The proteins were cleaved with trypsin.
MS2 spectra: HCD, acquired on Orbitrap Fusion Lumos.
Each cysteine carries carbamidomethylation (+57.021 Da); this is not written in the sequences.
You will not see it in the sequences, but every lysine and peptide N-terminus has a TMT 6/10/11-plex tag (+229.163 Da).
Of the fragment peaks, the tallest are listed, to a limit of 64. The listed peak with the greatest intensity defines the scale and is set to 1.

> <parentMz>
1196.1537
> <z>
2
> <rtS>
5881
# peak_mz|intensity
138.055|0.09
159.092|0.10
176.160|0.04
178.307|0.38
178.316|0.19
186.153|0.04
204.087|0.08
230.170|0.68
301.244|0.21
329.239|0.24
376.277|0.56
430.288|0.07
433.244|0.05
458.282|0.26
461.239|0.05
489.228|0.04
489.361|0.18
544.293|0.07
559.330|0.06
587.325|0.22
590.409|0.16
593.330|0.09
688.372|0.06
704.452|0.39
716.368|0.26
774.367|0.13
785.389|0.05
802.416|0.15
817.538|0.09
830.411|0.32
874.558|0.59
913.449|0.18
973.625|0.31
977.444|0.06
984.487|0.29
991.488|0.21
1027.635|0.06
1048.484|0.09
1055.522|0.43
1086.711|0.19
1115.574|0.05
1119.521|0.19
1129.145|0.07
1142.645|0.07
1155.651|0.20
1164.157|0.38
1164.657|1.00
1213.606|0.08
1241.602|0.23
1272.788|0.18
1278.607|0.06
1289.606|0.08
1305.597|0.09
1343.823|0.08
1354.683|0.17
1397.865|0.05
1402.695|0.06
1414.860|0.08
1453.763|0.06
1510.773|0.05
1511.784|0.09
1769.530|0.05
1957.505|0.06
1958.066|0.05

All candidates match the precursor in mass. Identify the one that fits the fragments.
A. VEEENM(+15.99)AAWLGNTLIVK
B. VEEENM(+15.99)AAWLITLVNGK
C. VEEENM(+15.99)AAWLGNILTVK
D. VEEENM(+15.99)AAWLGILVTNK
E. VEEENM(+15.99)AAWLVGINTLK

Candidate E: VEEENM(+15.99)AAWLVGINTLK. Tally of matched b and y ions: 15 for A, 15 for B, 15 for C, 15 for D and 20 for E.

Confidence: secure
Peak labels:
y1: 376.277
y2: 489.361
y3: 590.409
y4: 704.452
y5: 817.538
y6: 874.558
y7: 973.625
y8: 1086.711
y9: 1272.788
y10: 1343.823
y11: 1414.860
b1: 329.239
b2: 458.282
b3: 587.325
b4: 716.368
b5: 830.411
b6: 977.444
b7: 1048.484
b8: 1119.521
b9: 1305.597
b6-64: 913.449
b7-64: 984.487
b8-64: 1055.522
b9-64: 1241.602
b10-64: 1354.683
b11-64: 1453.763
b12-64: 1510.773
a1: 301.244
a2: 430.288
a3: 559.330
a4: 688.372
a5: 802.416
p-64^2: 1164.157
imm. W: 159.092
intact tag: 230.170
p-64^2+i: 1164.657
b12-64+i: 1511.784